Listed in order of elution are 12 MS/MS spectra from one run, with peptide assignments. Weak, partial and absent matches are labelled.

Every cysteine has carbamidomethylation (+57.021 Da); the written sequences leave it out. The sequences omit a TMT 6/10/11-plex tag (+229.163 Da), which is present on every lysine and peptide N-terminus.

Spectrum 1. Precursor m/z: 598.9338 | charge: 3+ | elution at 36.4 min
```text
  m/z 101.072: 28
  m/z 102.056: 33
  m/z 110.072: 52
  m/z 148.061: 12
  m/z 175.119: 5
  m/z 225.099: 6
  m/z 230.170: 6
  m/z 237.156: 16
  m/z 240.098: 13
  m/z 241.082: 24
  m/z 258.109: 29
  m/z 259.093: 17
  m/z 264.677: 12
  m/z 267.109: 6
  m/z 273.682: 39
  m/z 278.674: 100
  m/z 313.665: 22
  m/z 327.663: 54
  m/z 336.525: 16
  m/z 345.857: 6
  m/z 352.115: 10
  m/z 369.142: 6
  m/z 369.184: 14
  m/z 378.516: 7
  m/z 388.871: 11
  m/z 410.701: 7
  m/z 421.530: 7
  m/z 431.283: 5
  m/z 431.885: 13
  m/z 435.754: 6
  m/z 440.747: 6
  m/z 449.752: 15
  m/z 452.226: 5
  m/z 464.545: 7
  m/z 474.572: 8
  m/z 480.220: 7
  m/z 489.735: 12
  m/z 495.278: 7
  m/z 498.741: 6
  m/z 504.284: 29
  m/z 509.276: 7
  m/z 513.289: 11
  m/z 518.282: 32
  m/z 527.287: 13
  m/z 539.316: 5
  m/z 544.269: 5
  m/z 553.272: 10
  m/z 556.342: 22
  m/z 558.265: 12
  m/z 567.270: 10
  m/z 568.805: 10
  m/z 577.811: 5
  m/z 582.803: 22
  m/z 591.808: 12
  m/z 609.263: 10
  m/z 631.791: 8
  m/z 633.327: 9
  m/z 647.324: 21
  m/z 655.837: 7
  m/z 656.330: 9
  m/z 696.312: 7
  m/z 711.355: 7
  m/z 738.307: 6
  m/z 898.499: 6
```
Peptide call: SRT(+79.97)PSASHEEQQE (confidence 95%)
Precursor error: +0.6 ppm; Order not shown by the fragments: S1-R2, P4-S7
Interpreted peaks:
y1	148.061
b2(2+)	237.156
b3(2+)	327.663
b7(2+)	498.741
b8(2+)	567.270
b9(2+)	631.791
b10(2+)	696.312
y2-H2O	258.109
y2-NH3	259.093
b3-H3PO4	556.342
b3-H3PO4(2+)	278.674
b5-H2O(2+)	410.701
b7-H3PO4	898.499
b7-H3PO4(2+)	449.752
b7-H2O(2+)	489.735
b8-H3PO4(2+)	518.282
b8-H2O(2+)	558.265
b9-H3PO4(2+)	582.803
b10-H3PO4(2+)	647.324
b11-H3PO4(2+)	711.355
internal SH	225.099
internal HE	267.109
internal PSASH	480.220
internal PSASHE	609.263
Imm-Q	101.072
Imm-E	102.056
Imm-H	110.072
tag ion	230.170

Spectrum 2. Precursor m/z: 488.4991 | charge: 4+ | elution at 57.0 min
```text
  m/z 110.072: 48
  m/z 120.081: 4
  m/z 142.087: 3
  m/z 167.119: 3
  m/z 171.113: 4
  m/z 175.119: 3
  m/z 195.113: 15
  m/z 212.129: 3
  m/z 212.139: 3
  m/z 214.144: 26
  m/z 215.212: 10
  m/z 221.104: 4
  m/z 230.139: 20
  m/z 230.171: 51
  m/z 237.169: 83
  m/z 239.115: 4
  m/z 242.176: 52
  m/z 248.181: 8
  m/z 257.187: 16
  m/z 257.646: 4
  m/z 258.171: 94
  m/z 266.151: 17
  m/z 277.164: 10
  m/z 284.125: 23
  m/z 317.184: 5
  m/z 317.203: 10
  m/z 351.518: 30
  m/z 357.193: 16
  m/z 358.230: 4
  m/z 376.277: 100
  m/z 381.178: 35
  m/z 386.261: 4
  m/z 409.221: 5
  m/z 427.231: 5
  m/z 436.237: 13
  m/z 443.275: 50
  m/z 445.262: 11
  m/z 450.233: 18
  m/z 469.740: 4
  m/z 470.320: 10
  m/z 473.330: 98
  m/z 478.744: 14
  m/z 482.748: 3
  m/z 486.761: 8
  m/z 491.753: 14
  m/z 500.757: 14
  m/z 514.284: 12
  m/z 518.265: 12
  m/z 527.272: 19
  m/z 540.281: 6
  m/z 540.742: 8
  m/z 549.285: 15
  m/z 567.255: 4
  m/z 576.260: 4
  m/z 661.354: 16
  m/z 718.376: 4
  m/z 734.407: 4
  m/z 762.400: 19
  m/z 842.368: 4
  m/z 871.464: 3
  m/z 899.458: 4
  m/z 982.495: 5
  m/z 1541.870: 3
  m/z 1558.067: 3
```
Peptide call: SQS(+79.97)FTHTPPADPK (confidence 99%)
Precursor error: +1.0 ppm; Order not shown by the fragments: S3-D11
Interpreted peaks:
y1	376.277
y2	473.330
y2(2+)	237.169
b1	317.203
b2	445.262
b3-H3PO4	514.284
b4-H3PO4	661.354
b5-H3PO4	762.400
b5-H2O	842.368
b6-H3PO4	899.458
b6-H3PO4(2+)	450.233
b7-H3PO4(2+)	500.757
b7-H2O(2+)	540.742
b8-H3PO4(2+)	549.285
internal PP-CO	167.119
internal PP	195.113
internal TH-H2O	221.104
internal TH	239.115
internal PPA	266.151
internal PAD	284.125
internal PPAD	381.178
Imm-H	110.072
Imm-F	120.081
tag ion	230.171

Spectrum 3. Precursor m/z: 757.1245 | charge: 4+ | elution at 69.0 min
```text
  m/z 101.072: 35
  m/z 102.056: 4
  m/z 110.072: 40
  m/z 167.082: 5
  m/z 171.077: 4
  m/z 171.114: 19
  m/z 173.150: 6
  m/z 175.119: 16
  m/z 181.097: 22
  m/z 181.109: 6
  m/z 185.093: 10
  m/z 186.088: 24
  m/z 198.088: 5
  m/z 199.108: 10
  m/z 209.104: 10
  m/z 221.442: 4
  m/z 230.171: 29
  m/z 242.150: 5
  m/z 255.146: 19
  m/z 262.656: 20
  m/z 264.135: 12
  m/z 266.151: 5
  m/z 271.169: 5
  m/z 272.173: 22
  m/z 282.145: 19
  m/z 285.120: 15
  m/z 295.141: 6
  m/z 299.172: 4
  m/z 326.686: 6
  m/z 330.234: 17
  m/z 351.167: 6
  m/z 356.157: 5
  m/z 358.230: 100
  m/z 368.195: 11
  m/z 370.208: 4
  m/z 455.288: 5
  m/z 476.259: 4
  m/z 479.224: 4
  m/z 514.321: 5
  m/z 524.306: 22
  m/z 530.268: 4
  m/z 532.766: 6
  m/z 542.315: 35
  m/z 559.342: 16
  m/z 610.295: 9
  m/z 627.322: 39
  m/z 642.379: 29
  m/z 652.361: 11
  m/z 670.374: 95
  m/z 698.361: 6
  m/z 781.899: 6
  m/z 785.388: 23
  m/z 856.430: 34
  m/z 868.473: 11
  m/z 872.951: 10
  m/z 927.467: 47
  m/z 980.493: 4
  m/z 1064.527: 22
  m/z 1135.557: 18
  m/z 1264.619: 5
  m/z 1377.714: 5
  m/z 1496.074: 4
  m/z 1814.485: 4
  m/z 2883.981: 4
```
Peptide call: QPSQPTT(+79.97)SQSLGQLQAHAASAPGSNPR (confidence 75%) / QPSQPTTS(+79.97)QSLGQLQAHAASAPGSNPR (confidence 10%) / QPSQPTTSQS(+79.97)LGQLQAHAASAPGSNPR (confidence 10%)
Interpreted peaks (best match):
y1	175.119
y2	272.173
y5	530.268
y6	627.322
y7	698.361
y8	785.388
y9	856.430
y10	927.467
y11	1064.527
y11(2+)	532.766
y12	1135.557
b1	358.230
b3	542.315
b4	670.374
b6	868.473
y2-NH3	255.146
y6-NH3	610.295
y18-NH3(2+)	872.951
y20-NH3(2+)	980.493
b3-H2O	524.306
b4-H2O	652.361
a1	330.234
a3	514.321
a4	642.379
internal PS-H2O	167.082
internal LG	171.114
internal PT-H2O	181.097
internal AH-CO	181.109
internal PS	185.093
internal GQ	186.088
internal PT	199.108
internal AH	209.104
internal QL	242.150
internal LGQ	299.172
internal PGSN	356.157
internal QLQ	370.208
Imm-Q	101.072
Imm-H	110.072
tag ion	230.171

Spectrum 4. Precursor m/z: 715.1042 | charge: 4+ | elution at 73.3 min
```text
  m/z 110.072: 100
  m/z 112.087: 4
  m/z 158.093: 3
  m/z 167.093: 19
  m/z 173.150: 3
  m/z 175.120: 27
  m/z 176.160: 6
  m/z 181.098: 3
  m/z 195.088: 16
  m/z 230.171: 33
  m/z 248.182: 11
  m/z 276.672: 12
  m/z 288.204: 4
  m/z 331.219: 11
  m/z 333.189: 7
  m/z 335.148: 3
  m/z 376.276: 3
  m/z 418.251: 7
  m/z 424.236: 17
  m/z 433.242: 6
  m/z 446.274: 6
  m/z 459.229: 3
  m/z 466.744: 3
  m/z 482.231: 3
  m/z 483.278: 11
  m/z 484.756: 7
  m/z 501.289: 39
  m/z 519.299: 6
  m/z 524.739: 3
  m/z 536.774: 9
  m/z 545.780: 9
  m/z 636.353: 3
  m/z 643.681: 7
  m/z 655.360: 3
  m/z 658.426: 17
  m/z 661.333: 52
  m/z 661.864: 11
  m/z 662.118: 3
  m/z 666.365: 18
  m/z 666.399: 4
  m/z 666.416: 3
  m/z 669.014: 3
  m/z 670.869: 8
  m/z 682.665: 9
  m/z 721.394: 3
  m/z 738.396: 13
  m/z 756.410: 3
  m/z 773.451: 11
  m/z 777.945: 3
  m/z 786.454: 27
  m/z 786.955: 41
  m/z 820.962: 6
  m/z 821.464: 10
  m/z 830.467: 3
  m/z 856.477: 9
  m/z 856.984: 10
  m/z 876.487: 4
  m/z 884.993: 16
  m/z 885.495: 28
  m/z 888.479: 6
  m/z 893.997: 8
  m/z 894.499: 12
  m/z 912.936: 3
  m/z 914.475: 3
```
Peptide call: TSTPT(+79.97)GHGAS(+79.97)PTKQDDLVISAR (confidence 65%) / TST(+79.97)PTGHGAS(+79.97)PTKQDDLVISAR (confidence 30%)
Interpreted peaks (best match):
y1	175.120
y3	333.189
y4	446.274
y6	658.426
y7	773.451
y8	888.479
y12(2+)	786.454
b1	331.219
b2	418.251
b3	519.299
b8(2+)	524.739
y1-NH3	158.093
y12-NH3(2+)	777.945
y13-H3PO4(2+)	820.962
y14-H3PO4(2+)	856.477
y15-H3PO4(2+)	884.993
b3-H2O	501.289
b6-H3PO4	756.410
internal GH-CO	167.093
internal GH	195.088
internal PTKQDD	914.475
Imm-H	110.072
Imm-R-NH3	112.087
tag ion	230.171
y12(2+) iso1	786.955
y13-H3PO4(2+) iso1	821.464
y14-H3PO4(2+) iso1	856.984
y15-H3PO4(2+) iso1	885.495

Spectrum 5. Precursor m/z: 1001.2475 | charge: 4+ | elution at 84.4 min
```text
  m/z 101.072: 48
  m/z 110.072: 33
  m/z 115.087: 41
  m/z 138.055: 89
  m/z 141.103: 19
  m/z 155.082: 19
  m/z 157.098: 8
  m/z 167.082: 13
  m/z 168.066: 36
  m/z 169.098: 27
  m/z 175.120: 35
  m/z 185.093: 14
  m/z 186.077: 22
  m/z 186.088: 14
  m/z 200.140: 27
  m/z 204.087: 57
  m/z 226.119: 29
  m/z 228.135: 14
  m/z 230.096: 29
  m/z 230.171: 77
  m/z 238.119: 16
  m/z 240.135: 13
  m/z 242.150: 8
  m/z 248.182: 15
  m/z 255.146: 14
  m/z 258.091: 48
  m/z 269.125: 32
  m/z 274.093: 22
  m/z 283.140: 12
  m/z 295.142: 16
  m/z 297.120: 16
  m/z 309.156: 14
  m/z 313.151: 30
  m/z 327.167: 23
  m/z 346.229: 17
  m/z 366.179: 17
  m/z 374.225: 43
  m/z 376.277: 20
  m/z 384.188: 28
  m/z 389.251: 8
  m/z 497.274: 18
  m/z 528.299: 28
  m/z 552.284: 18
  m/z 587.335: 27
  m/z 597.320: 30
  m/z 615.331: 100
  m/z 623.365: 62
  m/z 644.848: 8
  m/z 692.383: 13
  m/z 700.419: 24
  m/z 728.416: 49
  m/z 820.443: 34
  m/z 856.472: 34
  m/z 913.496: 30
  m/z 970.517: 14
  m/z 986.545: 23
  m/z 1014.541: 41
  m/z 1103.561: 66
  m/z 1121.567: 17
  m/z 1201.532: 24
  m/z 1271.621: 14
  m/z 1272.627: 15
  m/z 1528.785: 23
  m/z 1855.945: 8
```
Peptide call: GSPGSIQGTPCPGTQLGPQPAASPSQLPADQS(+79.97)PHTLR (confidence 90%)
Precursor error: +7.6 ppm; Order not shown by the fragments: G1-S2, P3-G4, P10-C11, P12-L27, P28-S32, P33-H34, T35-L36
Interpreted peaks:
y1	175.120
y3	389.251
y5	623.365
y10	1201.532
b2	374.225
b4	528.299
b5	615.331
b6	728.416
b7	856.472
b8	913.496
b9	1014.541
b11	1271.621
y4-NH3(2+)	255.146
y6-H3PO4	692.383
y7-H3PO4	820.443
y10-H3PO4	1103.561
y10-H3PO4(2+)	552.284
y14-H3PO4	1528.785
b5-H2O	597.320
a2	346.229
a5	587.335
a6	700.419
a9	986.545
internal PA-CO	141.103
internal PG	155.082
internal SP-CO	157.098
internal SP-H2O	167.082
internal PA	169.098
internal SP	185.093
internal QG	186.088
internal PQ	226.119
internal PC-CO	230.096
internal PAA	240.135
internal IQ	242.150
internal PC	258.091
internal GPQ	283.140
internal PSQ-H2O	295.142
internal PSQ	313.151
internal PAAS	327.167
internal QGTP	384.188
internal PGTQL	497.274
Imm-Q	101.072
Imm-H	110.072
tag ion	230.171
b11 iso1	1272.627

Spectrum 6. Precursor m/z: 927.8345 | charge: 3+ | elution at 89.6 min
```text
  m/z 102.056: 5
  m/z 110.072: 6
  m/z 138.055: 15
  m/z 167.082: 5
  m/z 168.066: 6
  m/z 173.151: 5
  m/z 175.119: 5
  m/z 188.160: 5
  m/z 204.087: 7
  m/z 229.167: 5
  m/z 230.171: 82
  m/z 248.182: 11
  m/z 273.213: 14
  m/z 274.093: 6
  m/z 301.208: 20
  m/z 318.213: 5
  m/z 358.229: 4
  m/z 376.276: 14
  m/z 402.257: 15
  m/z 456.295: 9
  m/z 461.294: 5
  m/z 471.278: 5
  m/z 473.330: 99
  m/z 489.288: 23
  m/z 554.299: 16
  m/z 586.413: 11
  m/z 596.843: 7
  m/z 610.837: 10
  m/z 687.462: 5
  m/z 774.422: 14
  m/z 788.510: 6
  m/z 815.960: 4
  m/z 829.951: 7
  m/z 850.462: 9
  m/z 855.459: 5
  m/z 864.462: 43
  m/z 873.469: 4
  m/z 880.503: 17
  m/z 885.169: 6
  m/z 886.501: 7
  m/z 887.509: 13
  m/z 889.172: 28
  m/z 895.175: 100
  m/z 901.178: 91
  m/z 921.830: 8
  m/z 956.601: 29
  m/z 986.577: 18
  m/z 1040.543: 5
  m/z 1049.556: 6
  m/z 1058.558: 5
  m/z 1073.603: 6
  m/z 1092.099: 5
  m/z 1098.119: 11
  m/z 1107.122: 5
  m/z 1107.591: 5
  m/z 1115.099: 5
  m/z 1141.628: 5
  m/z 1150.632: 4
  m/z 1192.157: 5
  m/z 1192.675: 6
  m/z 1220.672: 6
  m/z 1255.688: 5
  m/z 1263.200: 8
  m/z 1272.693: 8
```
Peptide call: ATSPSTLVSTGPSSRS(+79.97)PATTLPK (confidence 98%)
Precursor error: +3.2 ppm; Order not shown by the fragments: P4-T6, T10-R15, P17-A18
Interpreted peaks:
y1	376.276
y2	473.330
y3	586.413
y4	687.462
y5	788.510
y7	956.601
b1	301.208
b2	402.257
b3	489.288
b6	774.422
b7	887.509
b8	986.577
b9	1073.603
b15(2+)	829.951
y20-H3PO4(2+)	1098.119
y21-H3PO4(2+)	1141.628
y22-H3PO4(2+)	1192.157
b3-H2O	471.278
b16-H3PO4(2+)	864.462
b20-H3PO4(2+)	1049.556
a1	273.213
a3	461.294
prec-H3PO4(3+)	895.175
prec-H2O(3+)	921.830
tag ion	230.171

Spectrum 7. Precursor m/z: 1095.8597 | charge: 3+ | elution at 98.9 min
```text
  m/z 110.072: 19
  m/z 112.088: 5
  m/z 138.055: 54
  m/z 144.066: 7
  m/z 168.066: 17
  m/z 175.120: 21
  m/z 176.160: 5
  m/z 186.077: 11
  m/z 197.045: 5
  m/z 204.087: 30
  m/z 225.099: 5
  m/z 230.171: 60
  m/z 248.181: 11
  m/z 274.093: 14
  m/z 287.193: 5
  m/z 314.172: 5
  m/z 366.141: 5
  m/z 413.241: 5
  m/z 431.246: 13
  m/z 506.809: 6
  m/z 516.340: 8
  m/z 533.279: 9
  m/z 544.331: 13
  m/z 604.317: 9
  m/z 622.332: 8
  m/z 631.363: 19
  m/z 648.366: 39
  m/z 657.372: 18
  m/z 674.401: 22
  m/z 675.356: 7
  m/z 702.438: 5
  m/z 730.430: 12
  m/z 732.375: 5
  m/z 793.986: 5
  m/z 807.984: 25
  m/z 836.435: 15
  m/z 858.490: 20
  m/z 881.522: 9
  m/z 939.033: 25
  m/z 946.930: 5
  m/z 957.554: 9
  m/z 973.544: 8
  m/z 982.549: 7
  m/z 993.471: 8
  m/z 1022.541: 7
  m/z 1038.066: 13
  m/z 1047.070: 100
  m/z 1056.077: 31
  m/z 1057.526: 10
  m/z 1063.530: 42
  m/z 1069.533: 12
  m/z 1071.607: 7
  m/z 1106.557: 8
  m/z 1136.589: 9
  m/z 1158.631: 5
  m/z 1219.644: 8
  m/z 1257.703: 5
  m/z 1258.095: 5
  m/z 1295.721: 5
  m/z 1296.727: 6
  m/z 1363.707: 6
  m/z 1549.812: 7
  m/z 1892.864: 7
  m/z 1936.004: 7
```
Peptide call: SSEAAGSSSLISHCSSDPADRLS(+79.97)PFLAAR (confidence 90%)
Precursor error: +7.2 ppm; Order not shown by the fragments: S1-E3, S12-D17, P18-S23, P24-A28
Interpreted peaks:
y1	175.120
y6	674.401
b3	533.279
b4	604.317
b5	675.356
b6	732.375
b9	993.471
b10	1106.557
b11	1219.644
b17	1892.864
b17(2+)	946.930
y6-NH3	657.372
y9-H3PO4(2+)	506.809
y12-H3PO4	1295.721
y12-H3PO4(2+)	648.366
Imm-H	110.072
Imm-R-NH3	112.088
tag ion	230.171
y12-H3PO4 iso1	1296.727

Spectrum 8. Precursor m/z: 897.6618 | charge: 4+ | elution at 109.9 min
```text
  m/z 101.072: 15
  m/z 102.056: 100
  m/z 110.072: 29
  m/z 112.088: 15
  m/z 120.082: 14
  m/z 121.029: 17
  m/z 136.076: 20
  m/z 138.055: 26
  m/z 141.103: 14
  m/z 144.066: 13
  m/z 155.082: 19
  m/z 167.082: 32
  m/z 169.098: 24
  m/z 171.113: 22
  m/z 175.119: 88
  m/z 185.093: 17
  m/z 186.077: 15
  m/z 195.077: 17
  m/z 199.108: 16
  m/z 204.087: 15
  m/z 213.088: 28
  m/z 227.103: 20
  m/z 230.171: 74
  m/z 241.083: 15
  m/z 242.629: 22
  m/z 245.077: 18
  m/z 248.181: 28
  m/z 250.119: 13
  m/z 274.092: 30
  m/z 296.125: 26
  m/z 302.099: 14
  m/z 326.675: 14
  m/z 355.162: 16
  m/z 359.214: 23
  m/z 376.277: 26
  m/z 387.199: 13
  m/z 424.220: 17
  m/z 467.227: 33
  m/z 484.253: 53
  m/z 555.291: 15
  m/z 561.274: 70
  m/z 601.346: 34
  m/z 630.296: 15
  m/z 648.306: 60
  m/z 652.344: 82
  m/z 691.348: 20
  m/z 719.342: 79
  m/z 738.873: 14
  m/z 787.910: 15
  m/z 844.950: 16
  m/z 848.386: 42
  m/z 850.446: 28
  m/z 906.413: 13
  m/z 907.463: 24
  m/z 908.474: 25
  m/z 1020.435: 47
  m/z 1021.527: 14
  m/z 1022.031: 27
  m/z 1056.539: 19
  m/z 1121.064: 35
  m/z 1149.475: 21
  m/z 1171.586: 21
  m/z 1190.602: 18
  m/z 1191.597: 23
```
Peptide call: ESDSAEGDETES(+79.97)PEQLVREPWGPTPAPPDR (confidence 90%) / ESDSAEGDET(+79.97)ESPEQLVREPWGPTPAPPDR (confidence 10%)
Precursor error: +6.7 ppm; Order not shown by the fragments: S2-D3, G7-D8, T10-S12, P13-E14, Q15-L16, V17-E19, P20-W21, P23-T24, P28-D29
Interpreted peaks (best match):
y1	175.119
y3	387.199
y4	484.253
y4(2+)	242.629
y5	555.291
y6	652.344
y6(2+)	326.675
y8	850.446
y9	907.463
y11	1190.602
y14(2+)	787.910
y16(2+)	908.474
y18(2+)	1021.527
b1	359.214
b3	561.274
b4	648.306
b5	719.342
b6	848.386
b8	1020.435
b9	1149.475
y4-NH3	467.227
b4-H2O	630.296
a5	691.348
internal PA-CO	141.103
internal GP	155.082
internal PA	169.098
internal PT-CO	171.113
internal PD-CO	185.093
internal PT	199.108
internal PD	213.088
internal PE	227.103
internal DE	245.077
internal EGD	302.099
internal PEQ	355.162
Imm-Q	101.072
Imm-E	102.056
Imm-R-NH3	112.088
tag ion	230.171
y18(2+) iso1	1022.031
y11 iso1	1191.597

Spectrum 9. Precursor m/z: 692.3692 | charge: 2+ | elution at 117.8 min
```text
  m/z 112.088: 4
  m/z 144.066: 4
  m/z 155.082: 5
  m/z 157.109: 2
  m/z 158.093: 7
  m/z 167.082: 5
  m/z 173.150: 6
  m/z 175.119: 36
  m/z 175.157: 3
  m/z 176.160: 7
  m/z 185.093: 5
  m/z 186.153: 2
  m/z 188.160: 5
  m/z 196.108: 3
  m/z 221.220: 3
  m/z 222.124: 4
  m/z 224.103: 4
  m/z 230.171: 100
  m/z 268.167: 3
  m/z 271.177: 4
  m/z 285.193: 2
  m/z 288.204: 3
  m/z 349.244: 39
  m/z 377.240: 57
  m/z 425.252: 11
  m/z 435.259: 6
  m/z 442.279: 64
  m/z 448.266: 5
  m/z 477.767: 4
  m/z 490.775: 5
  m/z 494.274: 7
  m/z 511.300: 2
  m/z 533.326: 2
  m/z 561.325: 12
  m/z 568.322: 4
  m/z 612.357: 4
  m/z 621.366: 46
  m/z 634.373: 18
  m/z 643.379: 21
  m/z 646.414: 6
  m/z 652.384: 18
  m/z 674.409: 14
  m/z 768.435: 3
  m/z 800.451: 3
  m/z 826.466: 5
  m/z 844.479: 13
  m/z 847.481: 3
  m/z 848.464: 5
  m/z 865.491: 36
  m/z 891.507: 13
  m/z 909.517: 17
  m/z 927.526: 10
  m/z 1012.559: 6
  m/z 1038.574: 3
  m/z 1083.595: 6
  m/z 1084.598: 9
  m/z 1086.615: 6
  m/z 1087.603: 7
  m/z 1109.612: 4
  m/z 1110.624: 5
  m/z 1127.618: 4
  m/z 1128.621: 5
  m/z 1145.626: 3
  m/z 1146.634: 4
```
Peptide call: FPSLTS(+79.97)PGLR (confidence 95%)
Precursor error: +5.5 ppm; Order not shown by the fragments: P2-S3, T5-S6, P7-G8
Interpreted peaks:
y1	175.119
y2	288.204
y4	442.279
b1	377.240
b3	561.325
b4	674.409
y1-H2O	157.109
y1-NH3	158.093
y2-NH3	271.177
y4-NH3	425.252
y5-H3PO4	511.300
y9-H3PO4	909.517
b6-H3PO4	844.479
a1	349.244
a3	533.326
a4	646.414
prec-H3PO4(2+)	643.379
internal PG	155.082
internal PS-H2O	167.082
internal PS	185.093
internal PGL	268.167
Imm-R-NH3	112.088
tag ion	230.171

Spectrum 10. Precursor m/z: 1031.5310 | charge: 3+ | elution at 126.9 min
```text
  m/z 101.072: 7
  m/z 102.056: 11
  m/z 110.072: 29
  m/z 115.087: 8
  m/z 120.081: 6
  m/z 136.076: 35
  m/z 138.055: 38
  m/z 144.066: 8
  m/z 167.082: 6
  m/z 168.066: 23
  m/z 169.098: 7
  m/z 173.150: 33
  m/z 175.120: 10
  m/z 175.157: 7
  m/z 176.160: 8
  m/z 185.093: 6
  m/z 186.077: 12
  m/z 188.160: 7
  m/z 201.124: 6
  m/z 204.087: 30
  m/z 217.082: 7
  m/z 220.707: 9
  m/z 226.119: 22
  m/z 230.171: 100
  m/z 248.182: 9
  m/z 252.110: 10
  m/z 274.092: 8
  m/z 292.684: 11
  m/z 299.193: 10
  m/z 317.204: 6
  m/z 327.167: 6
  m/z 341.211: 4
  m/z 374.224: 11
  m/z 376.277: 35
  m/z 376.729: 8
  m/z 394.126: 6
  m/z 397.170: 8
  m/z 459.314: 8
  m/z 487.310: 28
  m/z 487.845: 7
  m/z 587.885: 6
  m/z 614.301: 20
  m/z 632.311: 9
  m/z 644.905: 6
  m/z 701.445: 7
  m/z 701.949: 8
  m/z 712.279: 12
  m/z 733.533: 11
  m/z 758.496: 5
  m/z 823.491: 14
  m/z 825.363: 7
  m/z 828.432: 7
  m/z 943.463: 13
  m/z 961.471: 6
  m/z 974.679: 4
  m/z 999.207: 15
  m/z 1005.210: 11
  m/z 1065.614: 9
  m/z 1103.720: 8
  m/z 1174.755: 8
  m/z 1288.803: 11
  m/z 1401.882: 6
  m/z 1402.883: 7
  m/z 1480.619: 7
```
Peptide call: S(+79.97)AEDLTDGSYDDILNAEQLKK (confidence 98%)
Precursor error: +4.5 ppm; Order not shown by the fragments: A2-D4, T6-I13, Q18-L19
Interpreted peaks:
y1	376.277
y2	733.533
y4	974.679
y4(2+)	487.845
y5	1103.720
y6	1174.755
y6(2+)	587.885
y7	1288.803
y7(2+)	644.905
y8	1401.882
y8(2+)	701.445
b1	397.170
b4	712.279
b5	825.363
b4-H3PO4	614.301
b6-H3PO4	828.432
b7-H3PO4	943.463
b12-H3PO4	1480.619
internal YDD	394.126
Imm-Q	101.072
Imm-E	102.056
Imm-Y	136.076
tag ion	230.171
y8(2+) iso1	701.949
y8 iso1	1402.883

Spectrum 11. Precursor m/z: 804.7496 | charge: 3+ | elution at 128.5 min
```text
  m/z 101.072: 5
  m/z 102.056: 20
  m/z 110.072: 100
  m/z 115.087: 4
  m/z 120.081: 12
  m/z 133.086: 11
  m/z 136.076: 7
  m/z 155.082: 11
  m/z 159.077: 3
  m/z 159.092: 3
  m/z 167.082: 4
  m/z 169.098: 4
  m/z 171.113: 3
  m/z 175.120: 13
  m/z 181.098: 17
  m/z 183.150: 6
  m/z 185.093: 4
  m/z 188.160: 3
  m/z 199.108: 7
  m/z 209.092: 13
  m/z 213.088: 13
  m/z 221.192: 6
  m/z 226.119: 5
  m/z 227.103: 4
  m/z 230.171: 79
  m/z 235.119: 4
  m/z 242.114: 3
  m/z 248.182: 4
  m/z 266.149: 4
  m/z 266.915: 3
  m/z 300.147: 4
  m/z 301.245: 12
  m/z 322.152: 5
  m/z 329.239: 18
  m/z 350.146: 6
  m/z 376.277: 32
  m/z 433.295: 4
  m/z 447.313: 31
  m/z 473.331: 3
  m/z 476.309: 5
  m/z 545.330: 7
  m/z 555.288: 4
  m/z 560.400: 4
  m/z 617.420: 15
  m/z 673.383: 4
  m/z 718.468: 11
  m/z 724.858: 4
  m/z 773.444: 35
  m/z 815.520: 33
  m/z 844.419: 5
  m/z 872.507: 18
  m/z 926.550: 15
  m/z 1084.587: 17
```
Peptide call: VFS(+79.97)LDVPDHPT(+79.97)PTGLAK (confidence 90%)
Precursor error: +13.5 ppm; Order not shown by the fragments: S3-T11
Interpreted peaks:
y1	376.277
y2	447.313
y3	560.400
y4	617.420
y5	718.468
y6	815.520
b1	329.239
b2	476.309
b3-H3PO4	545.330
b5-H3PO4	773.444
b6-H3PO4	872.507
b8-H3PO4	1084.587
a1	301.245
internal TG	159.077
internal GL	171.113
internal PT-H2O	181.098
internal PD-CO	185.093
internal PT	199.108
internal PD	213.088
internal HP	235.119
internal PDH	350.146
Imm-H	110.072
Imm-F	120.081
tag ion	230.171

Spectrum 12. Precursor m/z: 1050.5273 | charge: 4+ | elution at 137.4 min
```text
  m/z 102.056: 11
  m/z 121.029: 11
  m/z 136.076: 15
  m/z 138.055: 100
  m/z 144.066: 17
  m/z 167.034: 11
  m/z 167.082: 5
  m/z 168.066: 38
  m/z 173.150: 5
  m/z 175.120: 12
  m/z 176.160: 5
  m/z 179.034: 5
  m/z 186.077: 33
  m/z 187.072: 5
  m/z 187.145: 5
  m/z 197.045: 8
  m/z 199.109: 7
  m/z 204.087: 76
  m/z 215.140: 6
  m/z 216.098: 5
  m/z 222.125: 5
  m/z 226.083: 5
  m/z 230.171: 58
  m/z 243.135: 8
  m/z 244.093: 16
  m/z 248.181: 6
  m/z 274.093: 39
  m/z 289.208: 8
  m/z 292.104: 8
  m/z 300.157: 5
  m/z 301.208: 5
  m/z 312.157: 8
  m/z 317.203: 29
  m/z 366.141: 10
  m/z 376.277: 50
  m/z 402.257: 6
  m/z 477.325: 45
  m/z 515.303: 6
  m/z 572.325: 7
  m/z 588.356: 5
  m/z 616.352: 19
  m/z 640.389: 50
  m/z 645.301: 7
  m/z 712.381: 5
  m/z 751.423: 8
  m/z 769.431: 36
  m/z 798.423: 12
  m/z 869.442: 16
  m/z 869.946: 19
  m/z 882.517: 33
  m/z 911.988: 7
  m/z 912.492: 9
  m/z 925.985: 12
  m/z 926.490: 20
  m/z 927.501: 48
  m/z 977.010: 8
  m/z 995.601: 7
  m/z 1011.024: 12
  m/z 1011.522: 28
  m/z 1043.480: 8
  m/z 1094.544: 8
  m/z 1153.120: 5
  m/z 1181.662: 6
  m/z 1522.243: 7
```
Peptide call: SPTTPVDPERQWNLTS(+79.97)PSEETLNEGEILEYTK (confidence 75%) / SPTTPVDPERQWNLT(+79.97)SPSEETLNEGEILEYTK (confidence 10%)
Interpreted peaks (best match):
y1	376.277
y2	477.325
y3	640.389
y4	769.431
y5	882.517
y6	995.601
y8	1181.662
b1	317.203
b3	515.303
b4	616.352
b7	927.501
b13(2+)	869.442
b14(2+)	925.985
y4-H2O	751.423
b16-H3PO4(2+)	1011.024
a1	289.208
a4	588.356
internal PTT	300.157
internal PVD	312.157
Imm-E	102.056
Imm-Y	136.076
tag ion	230.171
b13(2+) iso1	869.946
b14(2+) iso1	926.490

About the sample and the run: Derived from Mus musculus. Urea lysis, trypsin digestion, TMT 6/10-plex labelling, pTyr IP plus IMAC, pSer/pThr motif IP, high-pH fractionation, Fe-NTA; nanoLC-MS/MS on Q Exactive Plus/HF-X Orbitrap, HCD. Sample details: method: TMT labelled, phosphopeptide enrichment, LC-MS/MS. Proteolytic enzyme: trypsin. The spectra were recorded with HCD fragmentation.